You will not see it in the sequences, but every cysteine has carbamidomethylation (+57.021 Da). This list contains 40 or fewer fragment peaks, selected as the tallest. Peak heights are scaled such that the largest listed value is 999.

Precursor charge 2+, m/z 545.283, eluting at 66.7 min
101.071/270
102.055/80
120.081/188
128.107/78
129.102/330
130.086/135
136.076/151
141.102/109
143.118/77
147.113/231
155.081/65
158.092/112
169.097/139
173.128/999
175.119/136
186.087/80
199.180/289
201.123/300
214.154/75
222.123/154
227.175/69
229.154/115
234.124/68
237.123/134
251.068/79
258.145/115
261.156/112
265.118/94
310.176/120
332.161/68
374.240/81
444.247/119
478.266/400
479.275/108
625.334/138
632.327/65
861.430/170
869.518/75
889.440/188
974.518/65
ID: TVTYFPAYK - almost certain
PTMs: none
Calculated monoisotopic mass: 1088.5542 Da
Share of listed intensity explained: 58%
Bonds covered: 5 of 8
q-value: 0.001
Protein match: Uncharacterized protein (D9Q98_000265, A0A9D4TXW2)
Measured neutral mass: 1088.551 Da
Cleavage: one end was not made by the enzyme
Order not shown by the fragments: T1-V2, T3-Y4, P6-A7
Annotated peaks:
* 120.081 = imm F
* 129.102 = y1-H2O
* 130.086 = y1-NH3
* 136.076 = imm Y
* 141.102 = int. PA-CO
* 147.113 = y1
* 169.097 = int. PA
* 173.128 = a2
* 201.123 = b2
* 237.123 = int. TY-CO
* 265.118 = int. TY
* 310.176 = y2
* 332.161 = int. PAY
* 478.266 = y4
* 625.334 = y5
* 889.440 = y7

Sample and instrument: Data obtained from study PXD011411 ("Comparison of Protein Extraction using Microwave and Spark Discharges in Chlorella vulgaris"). The sample derives from Chlorella vulgaris. Sample details: material: whole cells; treatment: spark discharge; extract: pellet; time: directly processed. Enzyme used for proteolysis: trypsin. Data were collected with HCD fragmentation on Q Exactive.